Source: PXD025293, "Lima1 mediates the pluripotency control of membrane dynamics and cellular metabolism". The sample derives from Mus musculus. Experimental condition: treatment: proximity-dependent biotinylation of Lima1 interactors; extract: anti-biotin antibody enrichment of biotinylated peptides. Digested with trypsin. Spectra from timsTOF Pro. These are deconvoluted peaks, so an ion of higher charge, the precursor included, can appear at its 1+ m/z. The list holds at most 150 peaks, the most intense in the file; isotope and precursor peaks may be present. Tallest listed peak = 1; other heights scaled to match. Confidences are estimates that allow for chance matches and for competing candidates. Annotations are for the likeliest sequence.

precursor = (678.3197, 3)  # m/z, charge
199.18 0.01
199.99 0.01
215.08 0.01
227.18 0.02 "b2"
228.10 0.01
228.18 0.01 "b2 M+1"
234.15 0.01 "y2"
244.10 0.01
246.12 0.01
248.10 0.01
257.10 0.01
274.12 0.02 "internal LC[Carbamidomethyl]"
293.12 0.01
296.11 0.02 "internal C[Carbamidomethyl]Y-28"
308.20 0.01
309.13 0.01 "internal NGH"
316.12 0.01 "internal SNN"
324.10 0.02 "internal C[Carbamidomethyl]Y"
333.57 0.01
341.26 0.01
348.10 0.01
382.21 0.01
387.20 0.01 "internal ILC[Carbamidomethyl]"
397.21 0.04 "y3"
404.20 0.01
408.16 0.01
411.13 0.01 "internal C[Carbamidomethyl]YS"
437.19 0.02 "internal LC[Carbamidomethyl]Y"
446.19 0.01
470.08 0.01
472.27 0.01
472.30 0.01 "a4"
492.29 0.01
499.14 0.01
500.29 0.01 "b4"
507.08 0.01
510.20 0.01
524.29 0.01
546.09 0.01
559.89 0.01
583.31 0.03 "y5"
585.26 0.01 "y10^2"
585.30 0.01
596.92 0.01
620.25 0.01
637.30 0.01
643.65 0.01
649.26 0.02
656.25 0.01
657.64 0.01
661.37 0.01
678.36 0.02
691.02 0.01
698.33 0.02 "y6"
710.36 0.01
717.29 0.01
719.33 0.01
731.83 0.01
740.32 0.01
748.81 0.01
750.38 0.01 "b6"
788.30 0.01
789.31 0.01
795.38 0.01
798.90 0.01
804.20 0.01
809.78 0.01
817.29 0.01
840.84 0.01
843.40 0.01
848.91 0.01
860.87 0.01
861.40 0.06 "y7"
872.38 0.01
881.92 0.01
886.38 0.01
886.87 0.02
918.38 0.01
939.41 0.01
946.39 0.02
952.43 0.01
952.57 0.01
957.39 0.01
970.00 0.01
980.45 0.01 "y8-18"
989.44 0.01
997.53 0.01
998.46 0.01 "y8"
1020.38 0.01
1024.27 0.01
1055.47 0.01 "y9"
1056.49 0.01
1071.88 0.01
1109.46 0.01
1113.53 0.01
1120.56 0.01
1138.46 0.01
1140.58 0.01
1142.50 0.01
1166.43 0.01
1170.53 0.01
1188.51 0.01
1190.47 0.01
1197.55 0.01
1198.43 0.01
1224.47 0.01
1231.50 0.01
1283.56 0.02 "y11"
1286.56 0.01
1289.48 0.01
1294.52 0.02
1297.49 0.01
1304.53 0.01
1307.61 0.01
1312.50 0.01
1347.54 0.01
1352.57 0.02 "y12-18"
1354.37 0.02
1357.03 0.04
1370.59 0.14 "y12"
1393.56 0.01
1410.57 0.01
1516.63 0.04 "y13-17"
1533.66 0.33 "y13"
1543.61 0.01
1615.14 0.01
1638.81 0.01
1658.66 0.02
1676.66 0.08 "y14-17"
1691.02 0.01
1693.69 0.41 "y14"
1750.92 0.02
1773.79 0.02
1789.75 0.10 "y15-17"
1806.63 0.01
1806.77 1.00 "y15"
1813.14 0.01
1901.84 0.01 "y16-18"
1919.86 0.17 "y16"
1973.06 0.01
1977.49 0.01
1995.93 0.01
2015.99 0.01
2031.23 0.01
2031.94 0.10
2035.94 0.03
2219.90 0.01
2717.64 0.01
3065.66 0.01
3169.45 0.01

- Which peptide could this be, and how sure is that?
  IILC[Carbamidomethyl]YSNNGHYDSVYSK (prob. 99%)

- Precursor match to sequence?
  From the calculated m/z, 678.3193, an error of +0.6 ppm follows.